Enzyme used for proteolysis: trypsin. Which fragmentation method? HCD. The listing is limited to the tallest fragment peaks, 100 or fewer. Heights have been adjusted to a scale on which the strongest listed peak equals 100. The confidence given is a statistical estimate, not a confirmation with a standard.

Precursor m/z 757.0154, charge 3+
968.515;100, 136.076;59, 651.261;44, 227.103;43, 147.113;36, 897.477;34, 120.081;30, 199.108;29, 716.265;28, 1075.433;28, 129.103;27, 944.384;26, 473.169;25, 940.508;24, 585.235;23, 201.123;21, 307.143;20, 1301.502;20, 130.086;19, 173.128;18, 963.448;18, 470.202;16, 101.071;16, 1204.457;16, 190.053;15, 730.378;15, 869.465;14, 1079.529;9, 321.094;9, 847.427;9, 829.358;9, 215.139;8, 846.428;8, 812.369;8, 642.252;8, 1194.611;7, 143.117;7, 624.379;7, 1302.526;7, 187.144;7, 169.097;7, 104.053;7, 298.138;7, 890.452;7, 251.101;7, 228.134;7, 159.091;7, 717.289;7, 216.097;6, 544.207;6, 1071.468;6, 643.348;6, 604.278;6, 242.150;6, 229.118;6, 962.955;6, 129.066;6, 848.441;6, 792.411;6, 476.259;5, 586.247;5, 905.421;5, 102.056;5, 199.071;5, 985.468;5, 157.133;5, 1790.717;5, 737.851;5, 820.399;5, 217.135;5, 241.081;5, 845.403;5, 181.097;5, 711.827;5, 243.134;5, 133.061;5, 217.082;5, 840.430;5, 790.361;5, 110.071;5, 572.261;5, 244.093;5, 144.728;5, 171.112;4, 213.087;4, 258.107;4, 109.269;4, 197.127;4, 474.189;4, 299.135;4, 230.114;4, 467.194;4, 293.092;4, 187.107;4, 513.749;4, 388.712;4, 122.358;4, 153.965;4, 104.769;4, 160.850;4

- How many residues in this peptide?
  Its length is 20 residues.

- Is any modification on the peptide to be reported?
  Yes, specifically carbamidomethylation on C19.

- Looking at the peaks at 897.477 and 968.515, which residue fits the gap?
  The two peaks differ by 71.038; this matches alanine (A), residue mass 71.037.

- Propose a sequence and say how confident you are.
  GASEPRLSVAPEMDIMDYC[Carbamidomethyl]K - firm, 99%

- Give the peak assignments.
  147.11 [y1], 307.14 [y2], 470.20 [y3], 585.24 [y4], 716.27 [y5], 829.36 [y6], 944.38 [y7], 1075.43 [y8], 1204.46 [y9], 651.26 [y10++], 962.96 [y16++], 129.07 [b2], 216.10 [b3], 897.48 [b9], 968.52 [b10], 1194.61 [b12], 129.10 [y1-H2O], 130.09 [y1-NH3], 642.25 [y10-H2O++], 905.42 [y15-H2O++], 101.07 [a2], 143.12 [int(VA-CO)], 169.10 [int(AP)], 171.11 [int(VA)], 173.13 [int(LS-CO)], 187.11 [int(SV)], 199.07 [int(SE-H2O)], 199.11 [int(EP-CO)], 201.12 [int(LS)], 217.08 [int(SE)], 227.10 [int(EP)], 229.12 [int(DI)], 298.14 [int(APE)], 473.17 [int(PEMD)], 624.38 [int(PRLSVA)], 717.29 [int(PEMDIM)], 102.06 [imm E], 104.05 [imm M], 136.08 [imm Y]

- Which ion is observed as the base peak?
  The peak at m/z 968.515 is b10: the first 10 residues (GASEPRLSVA), charge 1+.

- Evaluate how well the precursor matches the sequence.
  The computed m/z is 757.0148; the error is therefore +0.8 ppm.

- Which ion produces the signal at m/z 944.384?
  For m/z 944.384, the assignment is y7: the last 7 residues (DIMDYCK), charge 1+.

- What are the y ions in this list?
  y1, y2, y3, y4, y5, y6, y7, y8, y9, y10 and y16.